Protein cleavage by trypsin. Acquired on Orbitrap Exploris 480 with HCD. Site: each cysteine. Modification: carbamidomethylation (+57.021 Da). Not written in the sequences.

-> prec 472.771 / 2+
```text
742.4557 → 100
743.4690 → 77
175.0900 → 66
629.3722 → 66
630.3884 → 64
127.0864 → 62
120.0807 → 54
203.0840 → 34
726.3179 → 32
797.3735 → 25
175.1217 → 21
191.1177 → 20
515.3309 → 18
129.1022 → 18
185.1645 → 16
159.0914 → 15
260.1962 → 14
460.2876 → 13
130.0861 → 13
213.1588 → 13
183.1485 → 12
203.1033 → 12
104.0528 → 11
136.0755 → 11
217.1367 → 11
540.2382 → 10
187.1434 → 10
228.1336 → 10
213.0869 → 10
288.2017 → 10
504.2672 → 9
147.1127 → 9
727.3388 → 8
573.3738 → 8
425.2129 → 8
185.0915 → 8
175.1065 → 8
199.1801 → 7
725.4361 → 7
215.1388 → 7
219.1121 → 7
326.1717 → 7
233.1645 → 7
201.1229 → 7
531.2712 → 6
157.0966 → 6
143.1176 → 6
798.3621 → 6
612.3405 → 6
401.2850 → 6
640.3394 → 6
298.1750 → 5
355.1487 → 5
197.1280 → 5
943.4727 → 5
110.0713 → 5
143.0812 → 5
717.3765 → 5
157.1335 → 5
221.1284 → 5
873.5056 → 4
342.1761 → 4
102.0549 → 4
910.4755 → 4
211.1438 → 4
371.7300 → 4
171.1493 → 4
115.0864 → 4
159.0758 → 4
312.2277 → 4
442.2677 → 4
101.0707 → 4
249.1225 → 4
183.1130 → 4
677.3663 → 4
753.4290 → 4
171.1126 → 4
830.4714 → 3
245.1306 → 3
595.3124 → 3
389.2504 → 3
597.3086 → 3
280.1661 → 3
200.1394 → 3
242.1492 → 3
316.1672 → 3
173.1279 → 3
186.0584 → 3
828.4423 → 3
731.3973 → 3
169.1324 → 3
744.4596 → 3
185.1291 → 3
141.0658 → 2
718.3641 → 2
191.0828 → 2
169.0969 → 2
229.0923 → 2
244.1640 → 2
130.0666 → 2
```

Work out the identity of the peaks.
104.0528 -> imm M; 175.0900 -> a2; 175.1217 -> y1; 203.0840 -> b2; 288.2017 -> y2; 316.1672 -> b3; 342.1761 -> internal LNN; 371.7300 -> y6(2+); 401.2850 -> y3; 515.3309 -> y4; 612.3405 -> y5-NH3; 629.3722 -> y5; 725.4361 -> y6-NH3; 742.4557 -> y6; 873.5056 -> y7

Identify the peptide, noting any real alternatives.
AMLNNILR (99%)
Probably mixed in: TTLGLALTR/2 at m/z 473.29, with 203.1033 -> b2; 389.2504 -> y3; 460.2876 -> y4; 573.3738 -> y5; 630.3884 -> y6